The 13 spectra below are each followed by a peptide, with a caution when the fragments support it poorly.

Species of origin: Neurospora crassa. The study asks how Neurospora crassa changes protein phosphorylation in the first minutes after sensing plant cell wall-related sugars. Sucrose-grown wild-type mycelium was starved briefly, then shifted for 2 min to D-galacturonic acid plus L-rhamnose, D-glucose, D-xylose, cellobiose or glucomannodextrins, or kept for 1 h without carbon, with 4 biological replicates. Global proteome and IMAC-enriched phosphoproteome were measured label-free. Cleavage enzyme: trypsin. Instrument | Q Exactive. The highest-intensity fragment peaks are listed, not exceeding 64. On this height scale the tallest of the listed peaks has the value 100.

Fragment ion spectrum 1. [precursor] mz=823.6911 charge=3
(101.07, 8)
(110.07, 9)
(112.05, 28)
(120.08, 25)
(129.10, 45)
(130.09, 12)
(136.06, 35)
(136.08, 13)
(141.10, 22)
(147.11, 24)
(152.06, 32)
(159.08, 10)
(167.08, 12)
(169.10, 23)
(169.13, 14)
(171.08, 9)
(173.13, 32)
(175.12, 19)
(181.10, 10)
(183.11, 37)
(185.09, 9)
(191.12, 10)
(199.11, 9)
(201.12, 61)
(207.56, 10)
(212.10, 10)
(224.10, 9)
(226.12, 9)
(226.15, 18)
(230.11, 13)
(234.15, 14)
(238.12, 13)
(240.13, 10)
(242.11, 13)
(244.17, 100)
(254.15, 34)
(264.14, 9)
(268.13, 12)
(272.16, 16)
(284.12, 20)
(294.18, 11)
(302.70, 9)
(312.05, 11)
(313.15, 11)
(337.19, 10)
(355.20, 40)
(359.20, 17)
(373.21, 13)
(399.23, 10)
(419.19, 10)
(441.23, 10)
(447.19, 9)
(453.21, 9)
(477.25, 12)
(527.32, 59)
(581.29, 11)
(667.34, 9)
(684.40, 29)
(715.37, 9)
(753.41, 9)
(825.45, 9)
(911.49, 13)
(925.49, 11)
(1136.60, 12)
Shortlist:
1) LSAASTAT[Phospho]PSAVAS[Phospho]ATAS[Phospho]PTLEPK 35%
2) LSAASTATPS[Phospho]AVAS[Phospho]ATAS[Phospho]PTLEPK 10%
3) LSAAS[Phospho]TATPSAVAS[Phospho]ATAS[Phospho]PTLEPK 10%
4) LSAAST[Phospho]ATPSAVAS[Phospho]ATAS[Phospho]PTLEPK 10%
The doubt is over which residue is modified.
Annotation for the first candidate: 129.10 y1-H2O, 130.09 y1-NH3, 147.11 y1, 173.13 a2, 183.11 b2-H2O, 201.12 b2, 212.10 internal SAA-H2O, 226.15 y2-H2O, 230.11 internal SAA, 244.17 y2, 254.15 b3-H2O, 272.16 b3, 355.20 y3-H2O, 373.21 y3, 441.23 internal PTLE, 453.21 y8-NH3++, 684.40 y6, 753.41 y7-H3PO4, 925.49 y9-H3PO4

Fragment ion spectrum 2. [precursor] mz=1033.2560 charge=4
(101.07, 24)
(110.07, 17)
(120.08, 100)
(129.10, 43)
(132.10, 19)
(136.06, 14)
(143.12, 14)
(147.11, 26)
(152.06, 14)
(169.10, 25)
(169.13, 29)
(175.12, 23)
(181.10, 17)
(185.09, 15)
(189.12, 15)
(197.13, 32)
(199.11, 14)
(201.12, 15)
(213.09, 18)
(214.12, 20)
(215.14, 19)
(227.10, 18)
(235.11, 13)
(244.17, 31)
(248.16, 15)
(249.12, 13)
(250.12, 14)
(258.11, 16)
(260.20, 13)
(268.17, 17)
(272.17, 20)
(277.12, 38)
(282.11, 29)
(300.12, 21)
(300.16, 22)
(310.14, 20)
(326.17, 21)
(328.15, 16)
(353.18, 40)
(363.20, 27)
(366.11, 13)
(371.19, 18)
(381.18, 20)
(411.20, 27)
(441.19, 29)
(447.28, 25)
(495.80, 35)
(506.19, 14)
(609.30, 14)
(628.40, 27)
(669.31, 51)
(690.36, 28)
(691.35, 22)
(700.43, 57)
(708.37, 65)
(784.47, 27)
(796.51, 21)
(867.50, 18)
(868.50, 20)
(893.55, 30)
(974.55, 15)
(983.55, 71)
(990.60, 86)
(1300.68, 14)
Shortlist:
1) VNS[Phospho]QPTVPVEDLDPST[Phospho]PGPEPFSHPLVAAPPPAPAVITK as its M+1 isotope 30%
2) VNS[Phospho]QPTVPVEDLDPS[Phospho]TPGPEPFSHPLVAAPPPAPAVITK as its M+1 isotope 10%
3) VNS[Phospho]QPTVPVEDLDPSTPGPEPFS[Phospho]HPLVAAPPPAPAVITK as its M+1 isotope 10%
4) VNSQPT[Phospho]VPVEDLDPST[Phospho]PGPEPFSHPLVAAPPPAPAVITK as its M+1 isotope 10%
The doubt is over which residue is modified.
Annotation for the first candidate: 101.07 imm(Q), 110.07 imm(H), 120.08 imm(F), 129.10 y1-H2O, 147.11 y1, 214.12 b2, 248.16 y2, 268.17 internal PAV, 282.11 internal DPS-H2O, 300.12 internal DPS, 326.17 internal PVE, 363.20 internal APPP, 366.11 internal PST[Phospho], 381.18 internal PGPE, 411.20 b4-H3PO4, 447.28 y9++, 495.80 y10++, 609.30 b6-H3PO4, 628.40 y6, 669.31 internal PVEDLD, 708.37 b7-H3PO4, 893.55 y9, 990.60 y10

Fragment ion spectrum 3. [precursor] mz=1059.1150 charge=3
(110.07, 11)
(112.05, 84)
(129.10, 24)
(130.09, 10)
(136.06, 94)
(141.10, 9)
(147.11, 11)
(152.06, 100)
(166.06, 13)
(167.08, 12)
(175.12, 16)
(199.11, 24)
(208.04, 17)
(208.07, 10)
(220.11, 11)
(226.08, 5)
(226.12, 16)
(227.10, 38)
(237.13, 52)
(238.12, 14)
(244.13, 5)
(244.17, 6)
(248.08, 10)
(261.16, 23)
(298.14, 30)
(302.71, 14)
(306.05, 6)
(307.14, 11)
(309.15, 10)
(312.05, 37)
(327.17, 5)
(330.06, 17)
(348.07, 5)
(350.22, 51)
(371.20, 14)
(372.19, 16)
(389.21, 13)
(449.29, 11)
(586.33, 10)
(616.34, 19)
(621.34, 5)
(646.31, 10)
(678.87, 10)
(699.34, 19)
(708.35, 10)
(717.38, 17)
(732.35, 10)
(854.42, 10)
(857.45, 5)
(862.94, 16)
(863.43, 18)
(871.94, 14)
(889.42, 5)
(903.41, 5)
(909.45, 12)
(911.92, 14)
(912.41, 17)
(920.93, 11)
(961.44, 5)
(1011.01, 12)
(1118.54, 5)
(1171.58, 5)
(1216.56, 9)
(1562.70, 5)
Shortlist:
1) VHLVGDSNSNSGSAS[Phospho]PAPEASSSS[Phospho]ATGGIQNK as its M+2 isotope 25%
2) VHLVGDSNSNSGSAS[Phospho]PAPEAS[Phospho]SSSATGGIQNK as its M+2 isotope 10%
3) VHLVGDSNSNSGSAS[Phospho]PAPEASS[Phospho]SSATGGIQNK as its M+2 isotope 10%
4) VHLVGDSNSNSGSAS[Phospho]PAPEASSS[Phospho]SATGGIQNK as its M+2 isotope 5%
The doubt is over which residue is modified.
Annotation for the first candidate: 110.07 imm(H), 129.10 y1-H2O, 130.09 y1-NH3, 147.11 y1, 237.13 b2, 244.13 y2-NH3, 261.16 y2, 298.14 internal APE, 350.22 b3, 371.20 y3-H2O, 372.19 y3-NH3, 389.21 y3, 449.29 b4, 616.34 y6, 621.34 b6, 708.35 y15-H3PO4++, 717.38 y7, 857.45 y9-H3PO4, 909.45 b9, 1118.54 y12-H3PO4

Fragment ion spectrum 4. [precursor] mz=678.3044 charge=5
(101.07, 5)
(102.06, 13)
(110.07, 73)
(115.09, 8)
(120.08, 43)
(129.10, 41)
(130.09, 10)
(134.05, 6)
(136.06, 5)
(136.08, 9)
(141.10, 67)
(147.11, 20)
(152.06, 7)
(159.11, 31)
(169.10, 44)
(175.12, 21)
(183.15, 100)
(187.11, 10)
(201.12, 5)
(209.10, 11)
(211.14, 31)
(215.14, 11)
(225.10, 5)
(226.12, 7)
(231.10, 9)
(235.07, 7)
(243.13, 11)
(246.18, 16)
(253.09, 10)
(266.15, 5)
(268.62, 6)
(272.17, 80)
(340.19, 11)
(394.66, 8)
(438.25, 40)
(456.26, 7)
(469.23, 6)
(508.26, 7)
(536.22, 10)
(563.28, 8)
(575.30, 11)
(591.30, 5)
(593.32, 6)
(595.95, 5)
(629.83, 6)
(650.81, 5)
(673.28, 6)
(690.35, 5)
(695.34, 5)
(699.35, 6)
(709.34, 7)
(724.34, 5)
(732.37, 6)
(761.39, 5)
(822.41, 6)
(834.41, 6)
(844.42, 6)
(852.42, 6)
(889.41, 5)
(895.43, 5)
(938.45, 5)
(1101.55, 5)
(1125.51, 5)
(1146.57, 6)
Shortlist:
1) PAPIEEGSNTPGRQS[Phospho]PGHHIELVDDHPS[Phospho]PR as its M+1 isotope 40%
2) PAPIEEGSNT[Phospho]PGRQSPGHHIELVDDHPS[Phospho]PR as its M+1 isotope 35%
3) PAPIEEGS[Phospho]NTPGRQSPGHHIELVDDHPS[Phospho]PR as its M+1 isotope 10%
The doubt is over which residue is modified.
Protein's organism: Neurospora crassa
Annotation for the first candidate: 101.07 imm(Q), 102.06 imm(E), 110.07 imm(H), 141.10 a2, 169.10 b2, 175.12 y1, 183.15 internal PI-CO, 211.14 internal PI, 215.14 internal IE-CO, 225.10 y5+++, 243.13 internal IE, 253.09 internal DH, 266.15 b3, 268.62 y4++, 272.17 y2, 340.19 internal PIE, 394.66 y6++, 438.25 y4-H3PO4, 469.23 internal PIEE, 536.22 y4, 575.30 y5-H3PO4, 595.95 y15+++, 673.28 y5, 709.34 b14-NH3++, 844.42 y15-H3PO4++, 1146.57 y10-H3PO4

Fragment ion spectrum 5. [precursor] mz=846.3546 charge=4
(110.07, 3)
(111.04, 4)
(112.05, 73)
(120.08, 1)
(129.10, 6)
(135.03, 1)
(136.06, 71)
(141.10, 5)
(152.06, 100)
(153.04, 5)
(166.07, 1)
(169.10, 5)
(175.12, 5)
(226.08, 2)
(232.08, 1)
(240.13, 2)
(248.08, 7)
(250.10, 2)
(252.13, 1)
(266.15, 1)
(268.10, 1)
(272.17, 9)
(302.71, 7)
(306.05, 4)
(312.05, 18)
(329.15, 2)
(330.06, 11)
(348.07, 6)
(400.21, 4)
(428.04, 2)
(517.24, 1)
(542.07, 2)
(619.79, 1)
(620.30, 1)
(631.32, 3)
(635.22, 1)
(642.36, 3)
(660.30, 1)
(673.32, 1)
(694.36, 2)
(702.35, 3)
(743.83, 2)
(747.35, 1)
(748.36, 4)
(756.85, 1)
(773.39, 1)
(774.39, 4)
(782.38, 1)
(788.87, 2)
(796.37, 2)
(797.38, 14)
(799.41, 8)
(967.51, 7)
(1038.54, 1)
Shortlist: none found

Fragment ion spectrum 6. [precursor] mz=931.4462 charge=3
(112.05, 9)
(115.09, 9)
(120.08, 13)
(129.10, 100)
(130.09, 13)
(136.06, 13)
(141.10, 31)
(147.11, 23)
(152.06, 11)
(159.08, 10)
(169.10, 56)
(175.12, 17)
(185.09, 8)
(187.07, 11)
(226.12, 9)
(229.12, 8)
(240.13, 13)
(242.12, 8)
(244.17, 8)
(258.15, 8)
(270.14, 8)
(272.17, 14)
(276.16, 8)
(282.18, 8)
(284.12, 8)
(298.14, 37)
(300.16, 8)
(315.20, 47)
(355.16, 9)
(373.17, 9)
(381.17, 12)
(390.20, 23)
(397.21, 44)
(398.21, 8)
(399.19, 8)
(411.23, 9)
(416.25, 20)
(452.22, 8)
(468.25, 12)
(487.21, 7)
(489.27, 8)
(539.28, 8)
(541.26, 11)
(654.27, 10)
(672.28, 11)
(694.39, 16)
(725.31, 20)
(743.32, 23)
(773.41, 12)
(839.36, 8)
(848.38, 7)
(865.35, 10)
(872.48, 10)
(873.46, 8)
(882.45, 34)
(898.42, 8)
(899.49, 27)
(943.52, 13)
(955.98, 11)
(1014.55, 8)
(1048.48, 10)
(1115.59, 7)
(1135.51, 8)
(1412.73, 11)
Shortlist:
1) AASTEET[Phospho]APALDAAPAETAAVEEVTPAK as its M+1 isotope 35%
2) AAS[Phospho]TEETAPALDAAPAETAAVEEVTPAK as its M+1 isotope 30%
3) AAST[Phospho]EETAPALDAAPAETAAVEEVTPAK as its M+1 isotope 25%
The doubt is over which residue is modified.
Protein's organism: Neurospora crassa
Annotation for the first candidate: 115.09 a2, 129.10 y1-H2O, 130.09 y1-NH3, 147.11 y1, 240.13 internal APA, 270.14 internal TPA, 282.18 internal PAL, 298.14 internal PAE, 300.16 internal ALD, 315.20 y3, 355.16 internal DAAP, 373.17 internal AETA, 397.21 internal PALD, 399.19 internal PAET, 416.25 y4, 468.25 internal PALDA, 539.28 internal PALDAA, 541.26 internal PAETAA, 672.28 b7-H3PO4, 743.32 b8-H3PO4, 773.41 y7, 872.48 y8, 943.52 y9, 1014.55 y10, 1115.59 y11, 1412.73 y14

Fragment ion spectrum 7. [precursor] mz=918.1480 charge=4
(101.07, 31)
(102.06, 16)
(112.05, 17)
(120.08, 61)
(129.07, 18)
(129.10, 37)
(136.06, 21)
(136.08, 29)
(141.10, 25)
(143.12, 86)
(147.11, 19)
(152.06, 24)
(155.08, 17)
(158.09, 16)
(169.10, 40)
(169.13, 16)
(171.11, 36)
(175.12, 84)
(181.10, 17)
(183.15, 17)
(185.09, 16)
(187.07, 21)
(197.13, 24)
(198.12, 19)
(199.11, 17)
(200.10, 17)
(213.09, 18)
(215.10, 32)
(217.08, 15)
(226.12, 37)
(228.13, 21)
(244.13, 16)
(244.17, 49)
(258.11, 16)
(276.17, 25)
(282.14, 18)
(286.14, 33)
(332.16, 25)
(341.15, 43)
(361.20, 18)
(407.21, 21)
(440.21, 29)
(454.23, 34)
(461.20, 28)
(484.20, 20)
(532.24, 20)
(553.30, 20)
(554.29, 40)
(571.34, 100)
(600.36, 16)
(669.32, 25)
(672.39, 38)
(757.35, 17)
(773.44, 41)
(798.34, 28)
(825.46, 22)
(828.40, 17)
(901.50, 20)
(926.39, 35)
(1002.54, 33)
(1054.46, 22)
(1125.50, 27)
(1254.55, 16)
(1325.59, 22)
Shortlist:
1) QGS[Phospho]TTNLQGAAGNSTDTPTTC[Carbamidomethyl]TN[Deamidated]C[Carbamidomethyl]FTQTTPLWR as its M+1 isotope 10%
2) QGS[Phospho]TTNLQGAAGN[Deamidated]STDTPTTC[Carbamidomethyl]TNC[Carbamidomethyl]FTQTTPLWR as its M+1 isotope 10%
3) QGS[Phospho]TTNLQGAAGNSTDTPTTC[Carbamidomethyl]TNC[Carbamidomethyl]FTQTTPLWR as its M+2 isotope 10%
4) QGS[Phospho]TTN[Deamidated]LQGAAGNSTDTPTTC[Carbamidomethyl]TNC[Carbamidomethyl]FTQTTPLWR as its M+1 isotope 5%
Deamidation and a 13C precursor both add about 1 Da.
Annotation for the first candidate: 101.07 a1, 120.08 imm(F), 158.09 a2, 175.12 y1, 200.10 internal GAA, 361.20 y2, 571.34 y4, 672.39 y5, 773.44 y6, 901.50 y7, 1002.54 y8

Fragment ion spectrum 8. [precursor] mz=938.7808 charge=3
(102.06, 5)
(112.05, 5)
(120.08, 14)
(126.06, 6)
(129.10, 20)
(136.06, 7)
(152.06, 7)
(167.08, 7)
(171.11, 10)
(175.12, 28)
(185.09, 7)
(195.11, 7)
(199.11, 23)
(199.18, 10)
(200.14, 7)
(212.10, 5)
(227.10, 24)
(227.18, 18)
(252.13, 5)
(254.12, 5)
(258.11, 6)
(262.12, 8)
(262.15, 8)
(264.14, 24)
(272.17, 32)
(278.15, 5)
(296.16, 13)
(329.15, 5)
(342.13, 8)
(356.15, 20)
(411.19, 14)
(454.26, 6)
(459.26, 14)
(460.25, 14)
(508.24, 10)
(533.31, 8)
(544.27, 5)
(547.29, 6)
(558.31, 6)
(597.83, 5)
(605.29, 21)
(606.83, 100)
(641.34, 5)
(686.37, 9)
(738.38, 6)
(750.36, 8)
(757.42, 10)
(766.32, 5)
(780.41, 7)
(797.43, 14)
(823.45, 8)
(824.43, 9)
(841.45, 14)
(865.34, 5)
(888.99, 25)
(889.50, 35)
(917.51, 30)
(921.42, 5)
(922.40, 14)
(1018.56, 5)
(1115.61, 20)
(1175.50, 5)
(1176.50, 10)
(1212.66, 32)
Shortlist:
1) SSTAKS[Phospho]PPPPTDPEEPPTPSSIGTSIR as its M+1 isotope 50%
2) S[Phospho]STAKSPPPPTDPEEPPTPSSIGTSIR as its M+1 isotope 15%
3) SS[Phospho]TAKSPPPPTDPEEPPTPSSIGTSIR as its M+1 isotope 15%
4) SST[Phospho]AKSPPPPTDPEEPPTPSSIGTSIR as its M+1 isotope 5%
The doubt is over which residue is modified.
Protein's organism: Neurospora crassa
Annotation for the first candidate: 102.06 imm(E), 175.12 y1, 258.11 b3-H2O, 278.15 internal PPT-H2O, 296.16 internal PPT, 329.15 b4-H2O, 342.13 internal DPE, 356.15 internal PEE, 411.19 internal PPTD, 459.26 y9++, 508.24 internal PPPTD, 533.31 y5, 544.27 b6-H3PO4, 558.31 y11++, 597.83 y12-H2O++, 605.29 internal PPPPTD, 606.83 y12++, 738.38 b8-H3PO4, 917.51 y9, 1018.56 y10, 1115.61 y11, 1212.66 y12

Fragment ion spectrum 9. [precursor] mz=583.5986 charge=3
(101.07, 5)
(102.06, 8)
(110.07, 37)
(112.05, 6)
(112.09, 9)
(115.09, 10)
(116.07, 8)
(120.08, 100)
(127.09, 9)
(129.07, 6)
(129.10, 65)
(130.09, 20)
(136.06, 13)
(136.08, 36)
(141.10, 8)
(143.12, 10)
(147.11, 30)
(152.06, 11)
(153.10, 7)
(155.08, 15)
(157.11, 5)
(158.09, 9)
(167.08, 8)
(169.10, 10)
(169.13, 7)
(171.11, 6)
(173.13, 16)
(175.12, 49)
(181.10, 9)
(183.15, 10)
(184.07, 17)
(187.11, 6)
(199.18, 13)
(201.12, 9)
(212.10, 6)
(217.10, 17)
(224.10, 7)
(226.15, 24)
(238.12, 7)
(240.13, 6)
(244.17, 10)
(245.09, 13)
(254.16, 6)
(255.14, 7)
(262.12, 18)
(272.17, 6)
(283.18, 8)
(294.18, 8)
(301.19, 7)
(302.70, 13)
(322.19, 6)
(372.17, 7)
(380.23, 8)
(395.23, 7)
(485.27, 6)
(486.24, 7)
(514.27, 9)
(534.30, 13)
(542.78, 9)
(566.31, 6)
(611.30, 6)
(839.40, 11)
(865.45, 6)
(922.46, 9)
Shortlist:
1) FNS[Phospho]PGPKTPMTDTFK as its M+1 isotope 40%
2) FNSPGPKT[Phospho]PMTDTFK as its M+1 isotope 40%
The doubt is over which residue is modified.
Annotation for the first candidate: 120.08 imm(F), 129.10 y1-H2O, 130.09 y1-NH3, 147.11 y1, 245.09 b2-NH3, 262.12 b2, 283.18 internal GPK, 294.18 y2, 380.23 internal PGPK, 395.23 y3, 611.30 y5, 839.40 y7

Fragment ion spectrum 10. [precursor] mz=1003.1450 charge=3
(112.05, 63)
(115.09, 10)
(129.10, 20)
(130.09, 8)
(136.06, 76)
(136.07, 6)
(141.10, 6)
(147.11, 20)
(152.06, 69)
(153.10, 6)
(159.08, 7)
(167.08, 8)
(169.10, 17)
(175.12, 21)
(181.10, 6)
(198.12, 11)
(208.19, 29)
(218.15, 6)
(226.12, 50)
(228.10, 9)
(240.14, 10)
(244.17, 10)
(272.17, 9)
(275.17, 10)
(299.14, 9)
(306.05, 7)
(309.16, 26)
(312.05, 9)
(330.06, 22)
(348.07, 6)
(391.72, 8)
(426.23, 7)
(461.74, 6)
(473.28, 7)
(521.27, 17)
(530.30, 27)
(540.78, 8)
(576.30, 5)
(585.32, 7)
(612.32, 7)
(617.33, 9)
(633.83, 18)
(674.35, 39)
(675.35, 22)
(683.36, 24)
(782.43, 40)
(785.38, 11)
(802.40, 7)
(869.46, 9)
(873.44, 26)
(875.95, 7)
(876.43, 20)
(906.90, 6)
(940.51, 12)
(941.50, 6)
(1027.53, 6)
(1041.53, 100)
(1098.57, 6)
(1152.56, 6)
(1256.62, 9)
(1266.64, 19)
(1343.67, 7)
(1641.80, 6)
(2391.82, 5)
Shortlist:
1) RGQQAAAVSASASASGSAT[Phospho]PQPAAQGSGPTGAK as its M+2 isotope 85%
2) RGQQAAAVSASASASGS[Phospho]ATPQPAAQGSGPTGAK as its M+2 isotope 10%
The doubt is over which residue is modified.
Chemical formula: C118H198N41O49P
Protein's organism: Neurospora crassa
Annotation for the first candidate: 129.10 y1-H2O, 130.09 y1-NH3, 141.10 internal PA-CO, 147.11 y1, 159.08 internal SA, 169.10 internal PA, 198.12 internal PQ-CO, 218.15 y2, 226.12 internal PQ, 240.14 internal PAA, 275.17 y3, 299.14 internal GSGP, 391.72 b8++, 426.23 b9-H2O++, 461.74 b10-H2O++, 473.28 y5, 521.27 y12++, 530.30 y6, 540.78 b12-H2O++, 576.30 y13-H2O++, 612.32 b6, 617.33 y7, 633.83 y14++, 674.35 y8, 675.35 y15-H3PO4++, 683.36 b7, 782.43 b8, 785.38 y9-NH3, 802.40 y9, 869.46 b9, 873.44 y10, 940.51 b10, 1027.53 b11, 1041.53 y12, 1098.57 b12, 1152.56 y13-NH3, 1256.62 b14, 1266.64 y14, 1343.67 b15, 1641.80 b19-H3PO4

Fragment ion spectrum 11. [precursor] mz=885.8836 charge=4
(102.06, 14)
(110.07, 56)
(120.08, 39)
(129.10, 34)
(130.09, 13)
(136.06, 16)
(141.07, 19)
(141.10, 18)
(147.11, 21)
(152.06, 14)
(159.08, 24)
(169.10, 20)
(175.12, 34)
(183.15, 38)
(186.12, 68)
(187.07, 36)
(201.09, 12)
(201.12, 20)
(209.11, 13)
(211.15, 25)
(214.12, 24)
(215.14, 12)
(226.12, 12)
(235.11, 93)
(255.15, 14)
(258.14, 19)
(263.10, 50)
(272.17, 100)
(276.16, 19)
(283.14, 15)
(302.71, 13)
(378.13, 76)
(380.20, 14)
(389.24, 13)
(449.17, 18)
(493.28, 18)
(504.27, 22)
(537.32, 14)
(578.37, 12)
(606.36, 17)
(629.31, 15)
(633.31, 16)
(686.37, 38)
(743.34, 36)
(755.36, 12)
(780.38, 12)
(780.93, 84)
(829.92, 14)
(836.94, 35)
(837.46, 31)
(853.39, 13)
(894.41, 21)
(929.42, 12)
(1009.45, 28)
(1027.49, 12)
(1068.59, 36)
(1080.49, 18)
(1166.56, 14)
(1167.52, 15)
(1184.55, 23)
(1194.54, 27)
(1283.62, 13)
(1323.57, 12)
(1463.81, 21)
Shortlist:
1) ADITDQHEQTS[Phospho]PTELDDAHAVGNGNVNNNEPR as its M+2 isotope 40%
2) ADIT[Phospho]DQHEQTSPTELDDAHAVGNGNVNNNEPR as its M+2 isotope 10%
3) ADITDQHEQT[Phospho]SPTELDDAHAVGNGNVNNNEPR as its M+2 isotope 5%
The doubt is over which residue is modified.
Annotation for the first candidate: 102.06 imm(E), 110.07 imm(H), 159.08 a2, 175.12 y1, 187.07 b2, 255.15 y2-NH3, 272.17 y2, 629.31 y5, 633.31 y12-H2O++, 743.34 y6, 1009.45 y19-NH3++, 1167.52 y11-NH3, 1184.55 y11, 1283.62 y12

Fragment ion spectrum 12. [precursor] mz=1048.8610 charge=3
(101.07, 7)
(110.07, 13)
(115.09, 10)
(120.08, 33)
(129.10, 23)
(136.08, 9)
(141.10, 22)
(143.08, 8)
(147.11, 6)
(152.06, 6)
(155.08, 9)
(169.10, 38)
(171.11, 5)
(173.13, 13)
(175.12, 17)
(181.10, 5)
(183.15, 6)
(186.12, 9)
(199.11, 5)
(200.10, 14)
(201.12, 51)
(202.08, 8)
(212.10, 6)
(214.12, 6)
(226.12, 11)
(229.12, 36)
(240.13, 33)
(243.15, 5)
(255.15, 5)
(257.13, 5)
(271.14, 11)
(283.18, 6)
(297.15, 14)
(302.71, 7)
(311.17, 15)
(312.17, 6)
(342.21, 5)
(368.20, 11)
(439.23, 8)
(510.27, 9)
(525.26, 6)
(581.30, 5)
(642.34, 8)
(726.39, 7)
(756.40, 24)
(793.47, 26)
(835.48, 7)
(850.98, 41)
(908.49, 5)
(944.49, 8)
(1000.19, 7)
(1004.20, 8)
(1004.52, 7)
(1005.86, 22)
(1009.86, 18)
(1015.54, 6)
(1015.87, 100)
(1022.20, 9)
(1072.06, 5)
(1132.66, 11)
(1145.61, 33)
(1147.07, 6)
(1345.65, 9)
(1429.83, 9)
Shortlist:
1) KSS[Phospho]RVTDFPTEDDRPSLPVTPAPIQGPR as its M+1 isotope 40%
2) KS[Phospho]SRVTDFPTEDDRPSLPVTPAPIQGPR as its M+1 isotope 35%
3) KSSRVT[Phospho]DFPTEDDRPSLPVTPAPIQGPR as its M+1 isotope 15%
The doubt is over which residue is modified.
Protein's organism: Neurospora crassa
Annotation for the first candidate: 101.07 imm(Q), 120.08 imm(F), 143.08 b3-H3PO4++, 175.12 y1, 199.11 b2-NH3, 255.15 y2-NH3, 312.17 y3-NH3, 756.40 b7-H3PO4, 793.47 y15++, 835.48 y8, 850.98 y16++, 908.49 y17++, 1015.87 precursor-H3PO4+++, 1072.06 y20++, 1132.66 y11, 1145.61 y21++, 1345.65 b12-H3PO4, 1429.83 y14

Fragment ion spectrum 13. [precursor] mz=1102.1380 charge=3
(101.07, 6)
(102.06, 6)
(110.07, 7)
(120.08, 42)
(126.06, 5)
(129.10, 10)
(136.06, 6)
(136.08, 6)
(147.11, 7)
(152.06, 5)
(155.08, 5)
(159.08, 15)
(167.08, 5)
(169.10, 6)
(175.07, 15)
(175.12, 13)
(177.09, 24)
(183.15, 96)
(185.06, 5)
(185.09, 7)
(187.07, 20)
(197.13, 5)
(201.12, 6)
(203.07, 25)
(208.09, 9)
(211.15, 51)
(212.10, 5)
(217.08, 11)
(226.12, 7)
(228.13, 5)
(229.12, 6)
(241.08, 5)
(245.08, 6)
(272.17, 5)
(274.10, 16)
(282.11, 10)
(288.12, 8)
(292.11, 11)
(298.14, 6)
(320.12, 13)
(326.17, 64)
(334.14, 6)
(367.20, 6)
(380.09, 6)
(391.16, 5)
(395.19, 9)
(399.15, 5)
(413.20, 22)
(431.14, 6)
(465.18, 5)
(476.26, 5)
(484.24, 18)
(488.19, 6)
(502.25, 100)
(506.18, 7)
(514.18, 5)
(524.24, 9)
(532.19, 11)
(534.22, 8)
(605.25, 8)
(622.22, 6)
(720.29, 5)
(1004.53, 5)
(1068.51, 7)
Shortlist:
1) DAFGDVDMTLNGLDPSDIEAT[Phospho]GEEDIPIDSA as its M+2 isotope 40%
2) DAFGDVDMTLNGLDPS[Phospho]DIEATGEEDIPIDSA as its M+2 isotope 25%
3) DAFGDVDMT[Phospho]LNGLDPSDIEATGEEDIPIDSA as its M+2 isotope 20%
The doubt is over which residue is modified.
Protein's organism: Neurospora crassa
Annotation for the first candidate: 102.06 imm(E), 120.08 imm(F), 159.08 a2, 177.09 y2, 187.07 b2, 274.10 y3-H2O, 292.11 y3, 320.12 internal FGD, 326.17 internal LDP, 334.14 b3, 391.16 b4, 413.20 internal LDPS, 431.14 internal GEED, 484.24 y5-H2O, 502.25 y5, 506.18 b5, 605.25 b6, 720.29 b7